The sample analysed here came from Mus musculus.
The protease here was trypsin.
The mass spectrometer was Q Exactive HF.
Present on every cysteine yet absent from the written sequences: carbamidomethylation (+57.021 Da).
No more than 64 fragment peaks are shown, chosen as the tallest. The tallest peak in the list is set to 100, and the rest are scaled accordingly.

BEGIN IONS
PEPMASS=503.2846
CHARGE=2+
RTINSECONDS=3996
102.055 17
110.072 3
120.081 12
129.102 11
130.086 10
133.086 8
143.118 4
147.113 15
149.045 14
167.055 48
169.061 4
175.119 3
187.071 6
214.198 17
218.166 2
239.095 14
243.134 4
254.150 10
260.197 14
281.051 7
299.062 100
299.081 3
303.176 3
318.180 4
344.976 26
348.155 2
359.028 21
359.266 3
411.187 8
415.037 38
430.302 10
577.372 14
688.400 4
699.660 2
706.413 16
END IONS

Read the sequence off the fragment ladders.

The 2+ precursor ion, m/z 503.2846, has neutral mass 1004.555 Da.

y series, read from the C-terminus, starting from water plus a proton (19.018):
y1 147.113: +128.095 = K
y2 260.197: +113.084 = L/I
y3 359.266: +99.069 = V
y4 430.302: +71.036 = A
y5 577.372: +147.070 = F
y6 706.413: +129.041 = E
Delta (MH+ - last y): 299.15 = perhaps L/I + W (order unknown)

Partial sequence: {299.15}EFAVLK. Leu and Ile weigh the same, so both are written L.

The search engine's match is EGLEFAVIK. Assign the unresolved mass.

299.15: EGL, 299.148 by calculation
Peptide mass: 1004.554 Da (calculated).

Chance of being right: 99%
Peak assignments:
y1 147.11
y2 260.20
y3 359.27
y4 430.30
y5 577.37
y6 706.41
b2 187.07
y1-H2O 129.10
y1-NH3 130.09
y6-H2O 688.40
b2-H2O 169.06
b4-H2O 411.19
a1 102.06
FAV internal 318.18
EFA internal 348.16
F immonium 120.08